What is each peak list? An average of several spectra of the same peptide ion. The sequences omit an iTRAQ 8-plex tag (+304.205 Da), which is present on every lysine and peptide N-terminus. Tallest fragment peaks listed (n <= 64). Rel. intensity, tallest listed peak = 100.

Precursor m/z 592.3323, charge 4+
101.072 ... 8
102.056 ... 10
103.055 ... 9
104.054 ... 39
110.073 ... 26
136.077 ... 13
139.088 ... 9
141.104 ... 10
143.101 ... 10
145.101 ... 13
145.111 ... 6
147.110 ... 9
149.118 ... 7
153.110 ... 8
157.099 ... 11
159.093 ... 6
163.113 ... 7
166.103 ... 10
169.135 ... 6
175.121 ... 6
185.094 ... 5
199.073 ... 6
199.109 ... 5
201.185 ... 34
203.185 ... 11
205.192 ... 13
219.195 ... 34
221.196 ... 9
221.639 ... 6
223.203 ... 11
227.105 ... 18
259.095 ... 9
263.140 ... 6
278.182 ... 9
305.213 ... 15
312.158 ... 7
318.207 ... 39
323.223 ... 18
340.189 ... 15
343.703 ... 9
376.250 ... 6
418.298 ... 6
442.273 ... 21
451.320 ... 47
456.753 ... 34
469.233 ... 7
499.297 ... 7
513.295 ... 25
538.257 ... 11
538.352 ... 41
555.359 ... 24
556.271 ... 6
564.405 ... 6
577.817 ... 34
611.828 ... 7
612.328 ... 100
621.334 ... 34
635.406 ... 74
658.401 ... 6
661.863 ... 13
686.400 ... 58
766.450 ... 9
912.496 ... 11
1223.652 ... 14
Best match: HLMPELESVFLMPSK (confident, 99%)
Calculated monoisotopic mass: 2365.2999 Da; Intensity explained: 70%; Backbone bonds with an ion: 11 of 14
Labelled peaks: 102.056: immonium E, 104.054: immonium M, 110.073: immonium H, 157.099: int. PS-CO, 185.094: int. PS, 199.109: int. PE-CO, 221.639: b1^2, 227.105: int. PE, 278.182: b2^2, 305.213: whole tag, 318.207: y3^2, 340.189: int. PEL, 343.703: b3^2, 442.273: b1, 451.320: y1, 456.753: b5^2, 469.233: int. PELE, 513.295: b6^2, 538.352: y2, 555.359: b2, 556.271: int. PELES, 577.817: b7^2, 612.328: b8-H2O^2, 621.334: b8^2, 635.406: y3, 658.401: a3, 661.863: b9-H2O^2, 686.400: b3, 766.450: y4, 912.496: b5, 1223.652: b8-H2O

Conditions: The sample was obtained from Escherichia coli. Fragmentation mode: HCD.